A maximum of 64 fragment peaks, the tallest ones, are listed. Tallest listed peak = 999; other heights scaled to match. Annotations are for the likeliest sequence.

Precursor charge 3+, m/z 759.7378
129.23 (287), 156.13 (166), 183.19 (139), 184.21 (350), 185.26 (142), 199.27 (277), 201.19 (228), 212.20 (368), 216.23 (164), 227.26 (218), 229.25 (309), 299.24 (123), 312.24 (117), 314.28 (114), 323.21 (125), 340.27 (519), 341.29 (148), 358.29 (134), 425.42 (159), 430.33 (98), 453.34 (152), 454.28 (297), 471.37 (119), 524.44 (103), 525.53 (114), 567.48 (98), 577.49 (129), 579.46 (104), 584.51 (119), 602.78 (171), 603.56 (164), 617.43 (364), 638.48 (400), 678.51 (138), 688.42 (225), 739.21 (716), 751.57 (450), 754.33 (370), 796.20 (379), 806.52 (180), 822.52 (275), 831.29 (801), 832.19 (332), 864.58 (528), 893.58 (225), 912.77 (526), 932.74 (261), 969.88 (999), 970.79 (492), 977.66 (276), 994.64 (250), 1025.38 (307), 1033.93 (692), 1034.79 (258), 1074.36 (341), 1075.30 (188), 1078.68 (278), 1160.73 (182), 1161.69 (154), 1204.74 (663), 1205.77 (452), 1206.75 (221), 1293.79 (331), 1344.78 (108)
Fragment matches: 425.42 [y3+], 524.44 [y4+], 638.48 [y5+], 751.57 [y6+], 822.52 [y7+], 893.58 [y8+], 994.64 [y9+], 1204.74 [y11+], 739.21 [y14++], 831.29 [y16++], 912.77 [y17++], 969.88 [y18++], 1033.93 [y19++], 212.20 [b2+], 340.27 [b3+], 454.28 [b4+], 617.43 [b5+], 688.42 [b6+], 977.66 [y9-NH3+], 323.21 [b3-NH3+], 184.21 [a2+], 312.24 [a3+], 1205.77 [y11+ iso1]
Peptide matches:
* (+26)-NAQNYAIGSKPLTAALNVYSR [fairly confident]
Modifications: an acetaldehyde adduct on the N-terminus
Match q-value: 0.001
Precursor neutral mass: 2276.192 Da
Order taken from the database: N1-A2, G8-K10, P11-L12, Y19-R21

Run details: Source organism: Arabidopsis thaliana. Conditions of this sample: material: seedlings; time: 10 days old. Digestion was done with trypsin. The mass spectrometer was Orbitrap Fusion. The fragment scans are low resolution (about ±0.5 m/z).